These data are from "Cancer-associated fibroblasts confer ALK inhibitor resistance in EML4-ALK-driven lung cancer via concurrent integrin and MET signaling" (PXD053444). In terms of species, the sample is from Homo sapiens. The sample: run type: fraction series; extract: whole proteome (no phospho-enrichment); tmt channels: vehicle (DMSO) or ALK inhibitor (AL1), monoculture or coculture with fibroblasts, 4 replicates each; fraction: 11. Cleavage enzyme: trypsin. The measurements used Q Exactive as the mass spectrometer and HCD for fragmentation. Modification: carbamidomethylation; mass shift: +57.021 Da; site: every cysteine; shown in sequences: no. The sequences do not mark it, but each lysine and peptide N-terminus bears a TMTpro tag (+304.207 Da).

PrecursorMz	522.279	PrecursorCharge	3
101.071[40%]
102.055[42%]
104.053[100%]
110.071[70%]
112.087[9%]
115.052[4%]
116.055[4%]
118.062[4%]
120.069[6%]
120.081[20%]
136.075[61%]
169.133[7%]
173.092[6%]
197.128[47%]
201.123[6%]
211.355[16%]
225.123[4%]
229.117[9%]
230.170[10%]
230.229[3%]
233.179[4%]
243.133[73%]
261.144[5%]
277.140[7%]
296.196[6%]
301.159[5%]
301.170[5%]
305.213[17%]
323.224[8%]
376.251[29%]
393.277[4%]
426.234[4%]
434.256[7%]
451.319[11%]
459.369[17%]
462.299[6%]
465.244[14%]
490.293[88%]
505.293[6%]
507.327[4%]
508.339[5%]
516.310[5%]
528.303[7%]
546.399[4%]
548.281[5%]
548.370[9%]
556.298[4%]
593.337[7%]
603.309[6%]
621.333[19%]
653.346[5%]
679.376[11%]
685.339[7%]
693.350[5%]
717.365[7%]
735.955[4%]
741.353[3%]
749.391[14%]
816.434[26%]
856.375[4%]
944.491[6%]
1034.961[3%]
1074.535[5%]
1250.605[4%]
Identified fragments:
- 101.071: imm(Q)
- 102.055: imm(E)
- 104.053: imm(M)
- 110.071: imm(H)
- 112.087: imm(R-17)
- 136.075: imm(Y)
- 201.123: internal VE-28
- 229.117: internal VE
- 243.133: y2-18
- 261.144: y2
- 305.213: cleaved tag
- 376.251: b1
- 462.299: a2
- 490.293: b2
- 548.281: internal RYVE
- 556.298: internal HRYV
- 593.337: a3
- 603.309: b7^2+
- 621.333: b3
- 679.376: y5
- 717.365: b9^2+
- 749.391: b4
- 816.434: y6
- 944.491: y7
Interpretation: ANMQHRYVEL - very strong
Modified residues: only the fixed ones
Formula: C62[13C]7H110N18[15N]2O19S
Calculated monoisotopic mass: 1563.8152 Da
Explained intensity: 69%
Cleavages seen: 8 of 9
Measured neutral mass: 1563.815 Da
Cleavage: one end was not made by the enzyme